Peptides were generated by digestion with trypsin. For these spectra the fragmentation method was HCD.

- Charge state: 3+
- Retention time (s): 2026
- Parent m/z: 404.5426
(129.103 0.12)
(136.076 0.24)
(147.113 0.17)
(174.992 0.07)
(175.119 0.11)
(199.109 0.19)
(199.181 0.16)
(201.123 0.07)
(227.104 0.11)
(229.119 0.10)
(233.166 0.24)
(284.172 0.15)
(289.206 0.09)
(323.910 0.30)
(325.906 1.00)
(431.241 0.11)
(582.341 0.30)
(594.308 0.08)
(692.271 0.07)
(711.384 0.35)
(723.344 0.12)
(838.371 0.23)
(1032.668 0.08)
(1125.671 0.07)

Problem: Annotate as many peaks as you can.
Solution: y1-18 (129.103); immonium Y (136.076); y1 (147.113); a2 (233.166); y2 (284.172); y3 (431.241); y4 (594.308); y5 (723.344); y6 (838.371)

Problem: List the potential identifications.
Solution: FLLDEYFHK
Confidence: confident

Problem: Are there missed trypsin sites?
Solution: There are none.

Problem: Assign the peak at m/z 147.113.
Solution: m/z 147.113 is identified as y1, representing the last residue (K), charge 1+.